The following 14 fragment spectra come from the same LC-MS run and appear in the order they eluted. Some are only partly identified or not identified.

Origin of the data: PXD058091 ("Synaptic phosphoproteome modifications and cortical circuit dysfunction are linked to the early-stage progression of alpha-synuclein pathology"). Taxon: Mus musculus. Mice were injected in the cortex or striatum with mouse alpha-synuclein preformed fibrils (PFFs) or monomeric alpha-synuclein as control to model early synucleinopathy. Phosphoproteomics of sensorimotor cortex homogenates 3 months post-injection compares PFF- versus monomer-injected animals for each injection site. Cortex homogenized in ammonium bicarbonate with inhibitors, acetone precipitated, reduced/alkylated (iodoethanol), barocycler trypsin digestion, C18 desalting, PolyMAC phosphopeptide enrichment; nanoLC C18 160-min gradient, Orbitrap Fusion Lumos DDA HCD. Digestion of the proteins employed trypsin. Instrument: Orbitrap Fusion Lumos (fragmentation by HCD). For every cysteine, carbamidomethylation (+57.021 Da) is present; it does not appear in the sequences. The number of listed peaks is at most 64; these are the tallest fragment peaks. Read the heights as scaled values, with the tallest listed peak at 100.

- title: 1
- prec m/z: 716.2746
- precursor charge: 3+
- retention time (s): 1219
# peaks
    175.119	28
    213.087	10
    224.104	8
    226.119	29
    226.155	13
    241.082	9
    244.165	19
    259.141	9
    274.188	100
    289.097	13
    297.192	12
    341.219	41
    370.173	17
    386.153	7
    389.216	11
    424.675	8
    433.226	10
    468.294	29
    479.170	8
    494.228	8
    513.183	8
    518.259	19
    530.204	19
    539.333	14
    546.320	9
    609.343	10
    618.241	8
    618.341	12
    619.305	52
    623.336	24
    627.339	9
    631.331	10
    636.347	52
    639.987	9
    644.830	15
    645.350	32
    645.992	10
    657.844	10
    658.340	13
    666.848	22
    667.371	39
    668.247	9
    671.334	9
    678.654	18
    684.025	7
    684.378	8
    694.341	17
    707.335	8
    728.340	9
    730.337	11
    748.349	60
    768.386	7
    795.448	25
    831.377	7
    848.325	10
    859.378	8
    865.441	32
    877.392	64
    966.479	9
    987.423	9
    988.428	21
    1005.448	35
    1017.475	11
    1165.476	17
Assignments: y1 = 175.12; y2 = 274.19; y3 = 389.22; y4 = 518.26; y5 = 619.31; y6 = 748.35; y7 = 877.39; y8 = 1005.45; y9 = 1165.48; b4 = 370.17; b5 = 530.20; y6-H2O = 730.34; y7-H2O = 859.38; y8-NH3 = 988.43; y8-H2O^2 = 494.23; b3-H2O = 224.10; b5-NH3 = 513.18; PQ internal = 226.12; QC internal = 289.10
Best hit: SGPQCSS[+79.9663]PTCQEETEDVR [85%]; SGPQCS[+79.9663]SPTCQEETEDVR [10%]
Explained intensity: 44%
Protein match: Palmdelphin (Palmd, Q9JHU2)
Protein positions: 379-396
Organism: Mus musculus

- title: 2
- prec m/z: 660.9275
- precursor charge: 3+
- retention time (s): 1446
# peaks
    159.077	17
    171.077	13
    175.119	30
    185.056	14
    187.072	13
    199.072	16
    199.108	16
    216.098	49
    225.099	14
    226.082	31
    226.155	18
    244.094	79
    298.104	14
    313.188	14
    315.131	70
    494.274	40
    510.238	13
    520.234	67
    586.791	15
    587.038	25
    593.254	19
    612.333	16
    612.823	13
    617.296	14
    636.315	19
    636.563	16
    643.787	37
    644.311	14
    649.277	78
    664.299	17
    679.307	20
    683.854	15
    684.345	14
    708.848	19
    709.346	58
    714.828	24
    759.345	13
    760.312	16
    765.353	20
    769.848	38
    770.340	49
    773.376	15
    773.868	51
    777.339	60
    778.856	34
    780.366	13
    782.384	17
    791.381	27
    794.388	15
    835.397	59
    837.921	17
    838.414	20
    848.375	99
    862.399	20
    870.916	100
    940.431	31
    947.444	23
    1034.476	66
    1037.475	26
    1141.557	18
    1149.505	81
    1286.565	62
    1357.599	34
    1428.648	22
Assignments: y1 = 175.12; y5 = 593.25; y6 = 664.30; y8 = 862.40; y11-H3PO4 = 1141.56; y13-H3PO4^2 = 683.85
Best hit: S[+79.9663]M[+15.9949]SDPKPLS[+79.9663]PTADESSR [75%]; SM[+15.9949]S[+79.9663]DPKPLS[+79.9663]PTADESSR [10%]
Protein match: Protein piccolo (Pclo, Q9QYX7)
Protein positions: 3608-3624
Organism: Mus musculus

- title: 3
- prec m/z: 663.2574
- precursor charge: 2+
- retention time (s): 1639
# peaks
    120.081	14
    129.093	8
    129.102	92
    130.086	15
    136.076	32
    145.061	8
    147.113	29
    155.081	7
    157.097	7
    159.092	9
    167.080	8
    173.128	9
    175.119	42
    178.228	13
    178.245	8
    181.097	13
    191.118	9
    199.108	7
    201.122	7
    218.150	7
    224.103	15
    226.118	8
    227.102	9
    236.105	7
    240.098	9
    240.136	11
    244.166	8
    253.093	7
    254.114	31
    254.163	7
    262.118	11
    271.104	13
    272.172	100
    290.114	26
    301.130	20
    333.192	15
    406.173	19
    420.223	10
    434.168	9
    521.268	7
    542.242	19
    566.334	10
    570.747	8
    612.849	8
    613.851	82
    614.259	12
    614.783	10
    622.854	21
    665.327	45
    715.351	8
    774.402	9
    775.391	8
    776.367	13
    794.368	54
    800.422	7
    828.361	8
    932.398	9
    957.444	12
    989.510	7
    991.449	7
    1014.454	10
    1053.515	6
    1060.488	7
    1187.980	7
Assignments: y1 = 147.11; y2 = 333.19; y3 = 420.22; y4 = 521.27; y6 = 665.33; y7 = 794.37; y9 = 1014.45; b2 = 145.06; y1-H2O = 129.10; y1-NH3 = 130.09; y10-H3PO4^2 = 542.24; y11-H3PO4^2 = 570.75; b4-H3PO4 = 271.10; b5-H3PO4 = 434.17; Y immonium = 136.08; W immonium = 159.09
Best hit: SGS[+79.9663]GYEGSTSWK [99%]
Explained intensity: 35%
Protein match: C-type lectin domain family 2 member L (Clec2l, P0C7M9)
Protein positions: 45-56
Organism: Mus musculus

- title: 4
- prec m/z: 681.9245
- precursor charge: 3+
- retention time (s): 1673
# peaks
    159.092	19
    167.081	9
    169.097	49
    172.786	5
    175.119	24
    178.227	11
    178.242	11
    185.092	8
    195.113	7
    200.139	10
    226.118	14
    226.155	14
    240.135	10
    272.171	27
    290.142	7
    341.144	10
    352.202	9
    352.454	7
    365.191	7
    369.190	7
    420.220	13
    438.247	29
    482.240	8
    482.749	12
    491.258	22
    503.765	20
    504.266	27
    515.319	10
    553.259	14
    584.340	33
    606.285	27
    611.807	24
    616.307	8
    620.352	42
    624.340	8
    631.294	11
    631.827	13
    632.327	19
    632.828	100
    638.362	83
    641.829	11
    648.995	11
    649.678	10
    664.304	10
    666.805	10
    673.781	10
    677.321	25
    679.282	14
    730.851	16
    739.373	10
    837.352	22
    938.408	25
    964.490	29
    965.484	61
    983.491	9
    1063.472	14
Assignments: y1 = 175.12; y4 = 420.22; y5 = 491.26; y6 = 606.29; y7 = 677.32; y8 = 837.35; y9 = 938.41; b2 = 200.14; W immonium = 159.09
Best hit: AKS[+79.9663]PSSDS[+79.9663]WTCADASTGR [30%]; AKS[+79.9663]PSS[+79.9663]DSWTCADASTGR [20%]; AKS[+79.9663]PS[+79.9663]SDSWTCADASTGR [15%]; AKSPS[+79.9663]SDS[+79.9663]WTCADASTGR [10%]

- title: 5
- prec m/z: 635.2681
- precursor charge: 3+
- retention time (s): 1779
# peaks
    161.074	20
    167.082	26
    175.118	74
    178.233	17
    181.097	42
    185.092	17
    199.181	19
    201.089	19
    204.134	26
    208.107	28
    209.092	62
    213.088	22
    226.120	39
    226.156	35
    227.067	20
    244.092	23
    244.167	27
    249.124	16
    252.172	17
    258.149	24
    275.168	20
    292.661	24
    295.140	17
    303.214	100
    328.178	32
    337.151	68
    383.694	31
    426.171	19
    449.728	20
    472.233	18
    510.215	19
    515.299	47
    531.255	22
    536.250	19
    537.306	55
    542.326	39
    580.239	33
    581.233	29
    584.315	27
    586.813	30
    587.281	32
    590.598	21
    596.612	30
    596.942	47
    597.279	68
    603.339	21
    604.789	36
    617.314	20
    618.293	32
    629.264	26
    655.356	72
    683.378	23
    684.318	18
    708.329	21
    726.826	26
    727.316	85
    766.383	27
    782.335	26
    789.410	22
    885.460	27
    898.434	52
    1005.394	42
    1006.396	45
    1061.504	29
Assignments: y1 = 175.12; y2 = 303.21; y4 = 515.30; y4^2 = 258.15; y9^2 = 580.24; b2 = 226.12; y5-H3PO4 = 584.32; y5-H3PO4^2 = 292.66; y6-H3PO4 = 655.36; y6-H3PO4^2 = 328.18; y8-H3PO4 = 898.43; y8-H3PO4^2 = 449.73; y9-H3PO4 = 1061.50; y9-H3PO4^2 = 531.26; y10-H3PO4^2 = 604.79; y12-H3PO4^2 = 726.83; b2-H2O = 208.11; b2-NH3 = 209.09; b3-NH3 = 337.15; b6-H2O = 727.32; b8-H2O = 1005.39; b8-NH3 = 1006.40; p-H2O^3 = 629.26; PD-CO internal = 185.09; PD internal = 213.09; QD internal = 244.09
Best hit: QPQDEFYDQAS[+79.9663]PDKR [95%]
Explained intensity: 51%
Protein match: Protocadherin 9 (Pcdh9, F8VPK8)
Protein positions: 1088-1102
Organism: Mus musculus

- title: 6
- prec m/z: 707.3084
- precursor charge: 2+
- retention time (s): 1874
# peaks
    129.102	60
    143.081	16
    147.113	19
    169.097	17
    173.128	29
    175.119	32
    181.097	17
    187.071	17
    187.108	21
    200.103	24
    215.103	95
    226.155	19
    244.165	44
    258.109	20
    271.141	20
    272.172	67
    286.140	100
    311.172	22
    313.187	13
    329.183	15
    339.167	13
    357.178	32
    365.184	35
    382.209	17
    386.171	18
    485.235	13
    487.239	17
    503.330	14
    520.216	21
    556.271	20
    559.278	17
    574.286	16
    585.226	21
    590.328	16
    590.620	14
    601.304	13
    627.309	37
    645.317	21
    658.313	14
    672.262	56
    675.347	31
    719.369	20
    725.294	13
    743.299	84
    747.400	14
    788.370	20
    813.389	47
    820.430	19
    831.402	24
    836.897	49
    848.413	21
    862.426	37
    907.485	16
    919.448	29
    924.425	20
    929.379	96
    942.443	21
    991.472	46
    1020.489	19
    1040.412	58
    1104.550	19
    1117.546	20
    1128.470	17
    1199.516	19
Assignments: y1 = 147.11; y2 = 244.17; y5 = 585.23; y6 = 672.26; y7 = 743.30; y8 = 929.38; y10 = 1128.47; y11 = 1199.52; b2 = 215.10; b3 = 286.14; b4 = 357.18; b5 = 485.24; y1-H2O = 129.10; y2-H2O = 226.16; y3-H3PO4 = 313.19; y6-H3PO4 = 574.29; y7-H3PO4 = 645.32; y7-H2O = 725.29; y8-H3PO4 = 831.40; y9-NH3 = 1040.41; y9-H2O^2 = 520.22; b4-H2O = 339.17; a2 = 187.11; a4 = 329.18; p-H3PO4^2 = 658.31; AA internal = 143.08; DA internal = 187.07; AQ internal = 200.10; DAA internal = 258.11; AAQ internal = 271.14; DAAQ internal = 386.17
Best hit: VDAAQWASSSS[+79.9663]PK [95%]
Explained intensity: 55%
Protein match: Isoform 2 of Interactor protein for cytohesin exchange factors 1 (Ipcef1, Q5DU31-2)
Protein positions: 154-166
Organism: Mus musculus

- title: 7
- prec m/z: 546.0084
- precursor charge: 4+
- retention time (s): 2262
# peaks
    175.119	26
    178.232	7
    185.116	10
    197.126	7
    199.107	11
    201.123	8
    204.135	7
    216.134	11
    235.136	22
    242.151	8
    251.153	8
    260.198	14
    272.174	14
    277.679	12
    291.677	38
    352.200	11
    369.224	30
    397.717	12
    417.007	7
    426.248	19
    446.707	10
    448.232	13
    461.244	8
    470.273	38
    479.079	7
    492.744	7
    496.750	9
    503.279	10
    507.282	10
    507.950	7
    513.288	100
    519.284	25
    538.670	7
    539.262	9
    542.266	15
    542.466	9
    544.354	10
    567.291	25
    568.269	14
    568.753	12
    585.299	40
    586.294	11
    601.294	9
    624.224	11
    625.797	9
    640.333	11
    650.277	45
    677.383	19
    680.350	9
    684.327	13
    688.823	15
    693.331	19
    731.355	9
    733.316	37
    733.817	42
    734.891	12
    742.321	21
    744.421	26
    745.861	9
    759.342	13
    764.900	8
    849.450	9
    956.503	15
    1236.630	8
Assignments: y1 = 175.12; y2 = 272.17; y3 = 369.22; y3^2 = 185.12; y4 = 470.27; y5 = 585.30; b13^2 = 650.28; b15^2 = 742.32; y3-NH3 = 352.20; y5-H2O = 567.29; y5-NH3 = 568.27; y9-H2O^2 = 461.24; b13-H3PO4^2 = 601.29; b15-H3PO4^2 = 693.33; b15-H2O^2 = 733.32; b15-H2O^2 M+1 = 733.82
Best hit: SGGDTHS[+79.9663]PPRGLGPSIDTPPR [75%]; SGGDT[+79.9663]HSPPRGLGPSIDTPPR [10%]; S[+79.9663]GGDTHSPPRGLGPSIDTPPR [5%]
Protein match: SLIT-ROBO Rho GTPase-activating protein 3 (Srgap3, Q812A2)
Protein positions: 868-888
Organism: Mus musculus

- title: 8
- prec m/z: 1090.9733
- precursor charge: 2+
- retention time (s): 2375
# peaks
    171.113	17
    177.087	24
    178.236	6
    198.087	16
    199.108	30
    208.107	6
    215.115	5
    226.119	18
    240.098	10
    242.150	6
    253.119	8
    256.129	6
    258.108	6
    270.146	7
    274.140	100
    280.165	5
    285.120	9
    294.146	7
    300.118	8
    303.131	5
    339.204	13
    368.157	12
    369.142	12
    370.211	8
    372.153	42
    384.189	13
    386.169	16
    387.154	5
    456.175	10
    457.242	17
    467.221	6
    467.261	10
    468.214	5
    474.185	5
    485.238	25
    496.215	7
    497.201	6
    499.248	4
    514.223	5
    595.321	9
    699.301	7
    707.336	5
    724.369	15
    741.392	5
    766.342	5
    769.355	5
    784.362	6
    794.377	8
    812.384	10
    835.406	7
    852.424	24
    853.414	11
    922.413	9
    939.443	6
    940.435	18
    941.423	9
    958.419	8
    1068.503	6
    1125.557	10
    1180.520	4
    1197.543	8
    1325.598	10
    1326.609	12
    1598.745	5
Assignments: y2 = 177.09; y3 = 274.14; y10 = 1125.56; b3 = 303.13; y3-H2O = 256.13; y4-H2O = 384.19; y5-NH3 = 514.22; y7-H2O = 769.36; b3-H2O = 285.12; b4-H2O = 372.15; b5-H2O = 485.24; b8-H2O = 784.36; b10-H3PO4 = 958.42; PSD internal = 300.12; PQL internal = 339.20; QQE-H2O internal = 368.16; QLQ internal = 370.21; QQE internal = 386.17; PSDS internal = 387.15; PQLQ internal = 467.26; LQQE internal = 499.25; PQLQQ internal = 595.32
Best hit: SSQSLPSDSS[+79.9663]PQLQQEQPTG [30%]; SSQS[+79.9663]LPSDSSPQLQQEQPTG [15%]; SSQSLPSDS[+79.9663]SPQLQQEQPTG [10%]

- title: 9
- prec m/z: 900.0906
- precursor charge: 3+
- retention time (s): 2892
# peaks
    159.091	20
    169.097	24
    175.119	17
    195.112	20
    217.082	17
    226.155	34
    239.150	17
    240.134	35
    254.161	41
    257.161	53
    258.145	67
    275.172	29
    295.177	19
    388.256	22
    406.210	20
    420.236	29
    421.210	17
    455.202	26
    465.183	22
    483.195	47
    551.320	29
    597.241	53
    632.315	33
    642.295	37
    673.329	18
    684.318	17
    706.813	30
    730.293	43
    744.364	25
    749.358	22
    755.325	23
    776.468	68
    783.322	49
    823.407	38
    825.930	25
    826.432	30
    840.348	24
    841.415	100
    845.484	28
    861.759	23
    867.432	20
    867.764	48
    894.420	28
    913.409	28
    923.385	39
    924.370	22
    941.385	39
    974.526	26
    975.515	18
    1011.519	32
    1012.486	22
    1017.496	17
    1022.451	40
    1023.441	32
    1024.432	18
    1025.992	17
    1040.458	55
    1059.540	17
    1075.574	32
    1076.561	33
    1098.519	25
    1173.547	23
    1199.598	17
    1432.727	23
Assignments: y2 = 275.17; y3 = 388.26; y4 = 551.32; y6 = 776.47; y9 = 1173.55; b6 = 483.20; b7 = 597.24; b8 = 783.32; b9 = 840.35; b10 = 941.39; b11 = 1040.46; b13^2 = 642.30; b14^2 = 706.81; y2-H2O = 257.16; y2-NH3 = 258.15; y7-H3PO4 = 845.48; y8-H3PO4 = 974.53; y9-H3PO4 = 1075.57; y12-H3PO4 = 1432.73; y18-H3PO4^2 = 1059.54; b6-H2O = 465.18; b10-H2O = 923.39; b10-NH3 = 924.37; b11-H2O = 1022.45; b11-NH3 = 1023.44; a6 = 455.20; a8 = 755.33; p-H3PO4^3 = 867.43; p-NH3^3 = 894.42; PK internal = 226.16; W immonium = 159.09; p-H3PO4^3 M+1 = 867.76
Best hit: GGSGSHNWGTVKDELTES[+79.9663]PKYIQK [98%]
Explained intensity: 56%
Protein match: SERPINE1 mRNA-binding protein 1 (Serbp1, Q9CY58)
Protein positions: 217-240
Organism: Mus musculus

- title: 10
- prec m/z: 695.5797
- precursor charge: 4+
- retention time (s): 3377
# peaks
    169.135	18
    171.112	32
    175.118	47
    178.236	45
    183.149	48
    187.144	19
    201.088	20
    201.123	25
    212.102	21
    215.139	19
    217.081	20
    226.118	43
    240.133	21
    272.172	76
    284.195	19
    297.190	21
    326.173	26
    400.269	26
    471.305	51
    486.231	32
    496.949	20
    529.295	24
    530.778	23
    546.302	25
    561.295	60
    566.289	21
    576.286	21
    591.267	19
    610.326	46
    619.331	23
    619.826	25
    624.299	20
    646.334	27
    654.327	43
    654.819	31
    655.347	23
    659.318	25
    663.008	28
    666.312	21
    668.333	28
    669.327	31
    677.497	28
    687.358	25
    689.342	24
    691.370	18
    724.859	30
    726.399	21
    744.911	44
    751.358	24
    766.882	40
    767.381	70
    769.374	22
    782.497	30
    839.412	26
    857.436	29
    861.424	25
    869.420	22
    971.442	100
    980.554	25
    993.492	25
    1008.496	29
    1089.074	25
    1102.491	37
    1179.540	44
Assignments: y1 = 175.12; y2 = 272.17; y3 = 400.27; y4 = 471.31; y7 = 782.50; y12^2 = 724.86; y14^2 = 839.41; b7 = 668.33; b8 = 769.37; b10 = 971.44; b10^2 = 486.23; b11 = 1102.49; b13^2 = 666.31; y9-H3PO4 = 980.55; y11-H3PO4^2 = 619.33; y11-H2O^2 = 659.32; y13-H3PO4^2 = 726.40; y13-NH3^2 = 766.88; b3-H2O = 240.13; AKP internal = 297.19; y13-NH3^2 M+1 = 767.38
Best hit: SGISHSVTSDMQTIEQES[+79.9663]PTLAKPR [98%]
Explained intensity: 39%
Protein match: ADP-ribosylation factor GTPase-activating protein 3 (Arfgap3, Q9D8S3)
Protein positions: 314-338
Organism: Mus musculus

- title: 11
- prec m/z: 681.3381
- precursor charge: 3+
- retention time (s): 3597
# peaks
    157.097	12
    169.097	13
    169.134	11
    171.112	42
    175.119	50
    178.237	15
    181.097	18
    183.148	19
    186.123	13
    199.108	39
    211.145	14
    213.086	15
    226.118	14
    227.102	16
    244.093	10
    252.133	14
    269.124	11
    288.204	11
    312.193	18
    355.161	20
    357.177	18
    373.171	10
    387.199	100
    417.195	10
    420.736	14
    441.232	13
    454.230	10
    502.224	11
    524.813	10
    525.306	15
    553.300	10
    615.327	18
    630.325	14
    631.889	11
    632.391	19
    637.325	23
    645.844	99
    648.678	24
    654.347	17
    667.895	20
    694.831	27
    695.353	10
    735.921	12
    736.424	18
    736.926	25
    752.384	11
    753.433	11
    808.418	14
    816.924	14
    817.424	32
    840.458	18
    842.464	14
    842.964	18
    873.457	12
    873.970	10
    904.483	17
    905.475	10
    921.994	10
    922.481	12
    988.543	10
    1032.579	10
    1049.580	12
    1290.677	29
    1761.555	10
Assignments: y1 = 175.12; y3 = 387.20; y4 = 502.22; y5 = 630.33; y7 = 840.46; y7^2 = 420.74; y12^2 = 694.83; b2 = 199.11; b3 = 312.19; b4 = 441.23; b6 = 654.35; b8 = 808.42; b9 = 922.48; y12-H3PO4 = 1290.68; y12-H3PO4^2 = 645.84; y14-H3PO4^2 = 752.38; y15-H3PO4^2 = 816.92; y16-H3PO4^2 = 873.46; y17-H3PO4^2 = 921.99; b2-H2O = 181.10; b6-NH3 = 637.33; a2 = 171.11; p-H3PO4^3 = 648.68; PL-CO internal = 183.15; PL internal = 211.15; DP internal = 213.09; EN internal = 244.09; PGN internal = 269.12; LEN internal = 357.18; PLEN internal = 454.23; PLENV internal = 553.30
Best hit: TPLENVPGNLS[+79.9663]PIKDPDR [99%]
Explained intensity: 61%
Protein match: Neurobeachin (Nbea, Q9EPN1)
Protein positions: 1509-1526
Organism: Mus musculus

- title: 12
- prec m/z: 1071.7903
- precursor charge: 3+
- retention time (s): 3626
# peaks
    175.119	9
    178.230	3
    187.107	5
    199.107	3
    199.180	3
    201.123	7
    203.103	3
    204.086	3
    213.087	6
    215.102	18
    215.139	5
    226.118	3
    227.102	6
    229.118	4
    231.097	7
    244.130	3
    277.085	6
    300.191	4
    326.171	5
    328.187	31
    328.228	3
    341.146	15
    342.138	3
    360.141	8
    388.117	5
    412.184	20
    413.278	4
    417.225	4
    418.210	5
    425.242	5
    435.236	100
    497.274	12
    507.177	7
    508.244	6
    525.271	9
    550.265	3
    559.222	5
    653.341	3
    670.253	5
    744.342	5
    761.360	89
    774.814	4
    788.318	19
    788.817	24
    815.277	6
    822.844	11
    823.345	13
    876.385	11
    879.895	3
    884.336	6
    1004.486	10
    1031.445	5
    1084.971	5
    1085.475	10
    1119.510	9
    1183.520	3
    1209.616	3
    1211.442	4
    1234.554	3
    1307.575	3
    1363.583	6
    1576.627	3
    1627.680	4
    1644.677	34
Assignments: y1 = 175.12; y3 = 435.24; y4 = 550.27; y6 = 761.36; y7 = 876.39; y8 = 1004.49; y9 = 1119.51; y10 = 1234.55; y11 = 1363.58; b2 = 215.10; b3 = 328.19; y3-H2O = 417.23; y3-NH3 = 418.21; y6-NH3 = 744.34; y14-H3PO4 = 1644.68; y14-H3PO4^2 = 822.84; y19-H3PO4^2 = 1084.97; b6-H2O = 653.34; a2 = 187.11; a3 = 300.19; PE-CO internal = 199.11; DI-CO internal = 201.12; TE-CO internal = 203.10; DP internal = 213.09; IT internal = 215.14; PE internal = 227.10; DI internal = 229.12; TE internal = 231.10; DK internal = 244.13; EM[+15.9949] internal = 277.09; PEN internal = 341.15; TEE internal = 360.14; PENA internal = 412.18; TEEM[+15.9949] internal = 507.18; PENAL internal = 525.27; y14-H3PO4^2 M+1 = 823.35; y19-H3PO4^2 M+1 = 1085.48
Best hit: VDIITEEM[+15.9949]PENALPS[+79.9663]DEDDKDPNDPYR [99%]
Explained intensity: 77%
Protein match: AP-3 complex subunit delta-1 (Ap3d1, O54774)
Protein positions: 770-796
Organism: Mus musculus

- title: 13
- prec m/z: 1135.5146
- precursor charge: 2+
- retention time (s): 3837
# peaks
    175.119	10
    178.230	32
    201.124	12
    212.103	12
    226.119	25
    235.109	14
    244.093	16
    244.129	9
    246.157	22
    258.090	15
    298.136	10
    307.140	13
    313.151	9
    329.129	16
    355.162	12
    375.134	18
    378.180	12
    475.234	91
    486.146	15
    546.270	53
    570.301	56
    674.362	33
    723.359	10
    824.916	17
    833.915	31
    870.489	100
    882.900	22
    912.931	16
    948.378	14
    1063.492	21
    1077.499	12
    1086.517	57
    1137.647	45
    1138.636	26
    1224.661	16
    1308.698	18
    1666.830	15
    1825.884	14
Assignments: y3 = 378.18; y4 = 475.23; y5 = 546.27; y6 = 674.36; y8 = 870.49; y11 = 1137.65; y12 = 1224.66; b2 = 235.11; y2-NH3 = 201.12; y18-H3PO4^2 = 912.93; p-H3PO4^2 = 1086.52; PC internal = 258.09; APC internal = 329.13
Best hit: FSIGS[+79.9663]DEDDSPGLPVKAPCAK [50%]; FSIGSDEDDS[+79.9663]PGLPVKAPCAK [40%]
Protein match: Anion exchange protein 3 (Slc4a3, P16283)
Protein positions: 166-186
Organism: Mus musculus

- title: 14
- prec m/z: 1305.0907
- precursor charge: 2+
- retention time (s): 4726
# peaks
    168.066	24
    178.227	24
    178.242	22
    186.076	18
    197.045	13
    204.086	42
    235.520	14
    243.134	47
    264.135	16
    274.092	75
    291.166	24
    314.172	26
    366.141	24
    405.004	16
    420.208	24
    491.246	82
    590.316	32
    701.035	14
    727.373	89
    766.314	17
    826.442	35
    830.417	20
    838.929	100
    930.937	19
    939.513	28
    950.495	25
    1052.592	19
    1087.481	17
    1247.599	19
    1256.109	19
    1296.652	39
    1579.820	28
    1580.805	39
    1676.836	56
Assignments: y3 = 291.17; y4 = 420.21; y5 = 491.25; y6 = 590.32; y7 = 727.37; y8 = 826.44; y16 = 1676.84; y16^2 = 838.93; b2 = 243.13; b3 = 314.17; y16-NH3^2 = 830.42; p-H3PO4^2 = 1256.11
Best hit: LEASYSDS[+79.9663]PPGEEDLLVHVAEGSK [90%]
Explained intensity: 50%
Protein match: Autophagy-related protein 9A (Atg9a, Q68FE2)
Protein positions: 11-34
Organism: Mus musculus